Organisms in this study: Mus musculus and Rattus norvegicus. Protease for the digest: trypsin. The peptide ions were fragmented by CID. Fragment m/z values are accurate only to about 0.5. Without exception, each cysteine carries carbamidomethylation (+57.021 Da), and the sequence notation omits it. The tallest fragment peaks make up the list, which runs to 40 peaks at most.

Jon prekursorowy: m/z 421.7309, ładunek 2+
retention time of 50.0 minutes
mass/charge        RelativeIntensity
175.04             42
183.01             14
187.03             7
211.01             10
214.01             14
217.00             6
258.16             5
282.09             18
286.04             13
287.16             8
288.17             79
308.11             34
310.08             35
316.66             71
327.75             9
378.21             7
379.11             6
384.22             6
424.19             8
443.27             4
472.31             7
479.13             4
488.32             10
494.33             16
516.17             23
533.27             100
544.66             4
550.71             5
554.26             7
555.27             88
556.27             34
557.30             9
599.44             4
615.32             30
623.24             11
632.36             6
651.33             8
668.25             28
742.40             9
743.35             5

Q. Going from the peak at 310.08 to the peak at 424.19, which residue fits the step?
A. That is a gap of 114.11, so it matches asparagine (N) (residue mass 114.04).

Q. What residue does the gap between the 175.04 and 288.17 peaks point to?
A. Taking the difference yields 113.13, in agreement with leucine or isoleucine (L/I), residue mass 113.08.

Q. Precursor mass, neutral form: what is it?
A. Computed: 841.447 Da. Method: (m/z − 1.00728) × 2.

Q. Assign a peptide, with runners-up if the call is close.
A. [-17.0265]-QVVNMIR
Match probability: 95%

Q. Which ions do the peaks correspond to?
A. {"y1": 175.04, "y2": 288.17, "y4": 533.27, "y5": 632.36, "y5^2+": 316.66, "b2": 211.01, "b3": 310.08, "b4": 424.19, "b5": 555.27, "b6": 668.25, "y4-17": 516.17, "y5-17": 615.32, "b6-17": 651.33, "a2": 183.01, "a3": 282.09, "b5 iso1": 556.27}

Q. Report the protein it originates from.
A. SH3 and multiple ankyrin repeat domains protein 1 (Shank1, D3YZU1, Mus musculus), residues 737 to 743 (other genes whose proteins hold it: 3).

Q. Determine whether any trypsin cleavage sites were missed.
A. Count: 0.

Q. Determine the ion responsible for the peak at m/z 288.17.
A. m/z 288.17 is due to y2, that is, the last 2 residues (IR), charge 1+.